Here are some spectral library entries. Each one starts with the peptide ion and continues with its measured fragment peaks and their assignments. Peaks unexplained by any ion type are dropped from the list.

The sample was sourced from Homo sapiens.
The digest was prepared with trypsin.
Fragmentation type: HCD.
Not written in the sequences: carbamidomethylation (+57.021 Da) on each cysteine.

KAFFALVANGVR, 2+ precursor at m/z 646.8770
120.081	23	F immonium
175.119	41	y1
200.139	26	b2
347.207	38	b3
445.249	23	y4
494.272	32	b4
516.286	71	y5
615.356	86	y6
728.441	90	y7
777.469	26	b7
799.484	36	y8
946.545	68	y9
1093.614	100	y10
1164.652	33	y11
Probability: 0.99